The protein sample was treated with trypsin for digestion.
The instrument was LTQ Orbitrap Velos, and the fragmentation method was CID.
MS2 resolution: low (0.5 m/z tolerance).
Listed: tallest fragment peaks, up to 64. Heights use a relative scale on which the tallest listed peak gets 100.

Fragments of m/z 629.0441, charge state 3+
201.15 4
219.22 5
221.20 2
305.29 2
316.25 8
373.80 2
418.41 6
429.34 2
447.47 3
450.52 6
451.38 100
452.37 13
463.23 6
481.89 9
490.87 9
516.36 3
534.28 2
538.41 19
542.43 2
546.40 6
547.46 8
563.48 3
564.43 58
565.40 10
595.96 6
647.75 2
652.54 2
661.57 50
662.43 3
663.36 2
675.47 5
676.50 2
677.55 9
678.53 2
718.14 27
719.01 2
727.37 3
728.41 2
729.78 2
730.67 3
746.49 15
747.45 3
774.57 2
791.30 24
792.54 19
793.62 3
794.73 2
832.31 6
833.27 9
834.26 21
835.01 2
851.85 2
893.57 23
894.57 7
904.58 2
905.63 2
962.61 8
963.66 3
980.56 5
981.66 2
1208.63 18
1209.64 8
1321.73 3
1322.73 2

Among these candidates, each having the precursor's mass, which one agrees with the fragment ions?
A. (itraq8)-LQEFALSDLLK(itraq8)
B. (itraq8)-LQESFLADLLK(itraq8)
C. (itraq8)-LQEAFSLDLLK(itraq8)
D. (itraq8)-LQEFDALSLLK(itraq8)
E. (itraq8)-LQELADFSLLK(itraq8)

C, which is (itraq8)-LQEAFSLDLLK(itraq8).

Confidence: 99%
Fragment ions:
ion	m/z
b1	418.41
b5++	447.47
y1	451.38
y1 isotope	452.37
b6-H2O++	481.89
b6++	490.87
b7-H2O++	538.41
y2	564.43
y2 isotope	565.40
b8-H2O++	595.96
b9++	661.57
b3	675.47
b3 isotope	676.50
y3	677.55
y3 isotope	678.53
b10++	718.14
b4	746.49
b4 isotope	747.45
y4-H2O	774.57
y4	792.54
y4 isotope	793.62
b5	893.57
b5 isotope	894.57
y5	905.63
b6-H2O	962.61
b6-H2O isotope	963.66
b6	980.56
b6 isotope	981.66
b8	1208.63
b8 isotope	1209.64
b9	1321.73
b9 isotope	1322.73